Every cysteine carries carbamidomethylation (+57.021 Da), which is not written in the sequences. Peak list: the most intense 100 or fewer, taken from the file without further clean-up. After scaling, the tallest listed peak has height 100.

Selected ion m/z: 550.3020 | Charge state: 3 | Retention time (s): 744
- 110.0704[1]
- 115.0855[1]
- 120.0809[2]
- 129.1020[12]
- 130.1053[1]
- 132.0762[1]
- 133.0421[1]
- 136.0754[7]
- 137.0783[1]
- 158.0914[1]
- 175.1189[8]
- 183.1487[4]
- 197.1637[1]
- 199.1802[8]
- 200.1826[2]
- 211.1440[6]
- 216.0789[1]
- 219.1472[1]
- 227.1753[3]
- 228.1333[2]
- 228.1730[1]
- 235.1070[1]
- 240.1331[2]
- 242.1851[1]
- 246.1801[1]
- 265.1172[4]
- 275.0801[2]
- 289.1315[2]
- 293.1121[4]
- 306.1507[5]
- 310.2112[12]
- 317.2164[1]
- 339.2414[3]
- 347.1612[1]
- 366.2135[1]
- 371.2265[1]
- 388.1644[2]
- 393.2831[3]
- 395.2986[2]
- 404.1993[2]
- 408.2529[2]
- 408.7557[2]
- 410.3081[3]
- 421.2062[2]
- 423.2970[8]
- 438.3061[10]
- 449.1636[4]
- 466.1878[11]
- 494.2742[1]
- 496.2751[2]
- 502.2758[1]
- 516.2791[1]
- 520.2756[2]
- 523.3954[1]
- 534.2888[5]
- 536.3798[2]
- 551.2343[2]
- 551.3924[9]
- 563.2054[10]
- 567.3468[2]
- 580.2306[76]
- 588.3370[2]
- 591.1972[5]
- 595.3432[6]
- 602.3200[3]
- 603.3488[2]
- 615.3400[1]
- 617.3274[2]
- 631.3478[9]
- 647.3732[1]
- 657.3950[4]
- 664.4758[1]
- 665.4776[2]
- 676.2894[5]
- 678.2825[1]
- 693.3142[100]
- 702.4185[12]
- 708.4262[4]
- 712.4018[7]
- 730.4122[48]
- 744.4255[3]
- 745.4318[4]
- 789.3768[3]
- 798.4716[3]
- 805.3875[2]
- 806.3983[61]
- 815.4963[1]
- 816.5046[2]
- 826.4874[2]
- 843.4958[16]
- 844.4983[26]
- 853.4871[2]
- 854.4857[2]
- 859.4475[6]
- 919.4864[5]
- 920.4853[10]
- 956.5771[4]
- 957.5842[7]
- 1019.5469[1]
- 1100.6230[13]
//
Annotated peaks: 175.1189 y1 +R; 466.1878 y3 +CM; 580.2306 y4 +N; 693.3142 y5 +L; 347.1612 y5(2+); 806.3983 y6 +I; 919.4864 y7 +I; 293.1121 b2 +YE; 421.2062 b3 +K; 631.3478 b5 +PL; 730.4122 b6 +V; 843.4958 b7 +I; 956.5771 b8 +I; 158.0914 y1-NH3; 289.1315 y2-NH3; 449.1636 y3-NH3; 563.2054 y4-NH3; 676.2894 y5-NH3; 789.3768 y6-NH3; 712.4018 b6-H2O; 265.1172 a2; 603.3488 a5; 702.4185 a6; 815.4963 a7; 183.1487 PL-CO internal; 199.1802 II-CO internal; 211.1440 PL internal; 227.1753 II internal; 228.1333 LN internal; 275.0801 NC internal; 310.2112 PLV internal; 388.1644 LNC internal; 423.2970 PLVI internal; 438.3061 KPLV internal; 536.3798 PLVII internal; 133.0421 C(cam) immonium; 136.0754 Y immonium; 137.0783 Y immonium+i; 200.1826 II-CO internal+i; 816.5046 a7+i
Candidates, best first:
#1 YEKPLVIILNCMR [high, 98%]
Modified residues: only the fixed ones | Error: +0.1 ppm | Matched intensity: 71% | Observed mass: 1647.884 Da | Order taken from the database: Y1-E2, P4-L5, C11-M12

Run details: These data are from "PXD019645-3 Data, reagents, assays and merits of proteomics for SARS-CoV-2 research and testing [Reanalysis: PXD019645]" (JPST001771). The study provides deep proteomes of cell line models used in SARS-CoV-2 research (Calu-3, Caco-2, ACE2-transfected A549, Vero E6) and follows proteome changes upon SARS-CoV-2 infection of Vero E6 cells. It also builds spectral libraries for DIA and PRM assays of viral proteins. Conditions of this sample: material: cells. Digest: trypsin. Recorded on Orbitrap Fusion Lumos.